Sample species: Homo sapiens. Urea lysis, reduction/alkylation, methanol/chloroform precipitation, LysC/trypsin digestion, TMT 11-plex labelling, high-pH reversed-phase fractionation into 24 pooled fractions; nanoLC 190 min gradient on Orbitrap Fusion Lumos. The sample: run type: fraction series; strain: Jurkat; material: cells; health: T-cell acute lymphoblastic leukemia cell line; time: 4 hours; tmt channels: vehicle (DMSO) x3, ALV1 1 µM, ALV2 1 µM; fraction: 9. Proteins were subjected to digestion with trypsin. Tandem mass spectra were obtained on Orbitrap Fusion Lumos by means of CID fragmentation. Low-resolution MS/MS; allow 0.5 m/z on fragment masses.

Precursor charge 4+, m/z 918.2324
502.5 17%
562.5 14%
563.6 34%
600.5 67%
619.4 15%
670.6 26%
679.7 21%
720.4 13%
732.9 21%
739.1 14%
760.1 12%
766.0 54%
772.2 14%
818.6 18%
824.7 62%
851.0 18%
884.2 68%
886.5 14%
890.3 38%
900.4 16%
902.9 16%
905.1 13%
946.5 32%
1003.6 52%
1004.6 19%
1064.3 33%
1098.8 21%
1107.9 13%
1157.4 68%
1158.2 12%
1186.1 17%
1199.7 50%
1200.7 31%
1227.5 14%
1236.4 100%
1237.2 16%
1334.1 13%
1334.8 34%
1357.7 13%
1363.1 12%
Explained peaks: 562.5 is y3 +GEK(+229.16), 619.4 is y4 +G, 720.4 is y5 +T, 946.5 is y7 +PE, 1003.6 is y8 +G, 502.5 is y8(2+), 1199.7 is y10 +PV, 600.5 is y10(2+), 1357.7 is y12 +GT, 679.7 is y12(2+), 563.6 is b7(2+), 1064.3 is b17(2+), 1157.4 is b19(2+) +SV, 1236.4 is b21(2+) +GT, 1334.1 is b23(2+) +PV, 1363.1 is b24(2+) +G, 1098.8 is b18-18(2+), 1004.6 is y8+i, 1200.7 is y10+i
Proposed peptides:
- (+229.16)-LSSPPGK(+229.16)PEDSSSVDGQSVGTPVGPETGGEK(+229.16) 0.90
PTMs: a TMT 6/10/11-plex tag on the N-terminus, a TMT 6/10/11-plex tag on K7 and a TMT 6/10/11-plex tag on K31
Chemical formula: C148[13C]12H260N37[15N]3O57
Calculated monoisotopic mass: 3668.8990 Da
Backbone bonds with an ion: 9 of 30
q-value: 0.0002
Species: Homo sapiens
Neutral mass: 3668.900 Da
Stretches of unproven order: L1-K7, P8-Q17, S18-V19, G20-T21, P22-V23, P25-E26, G29-K31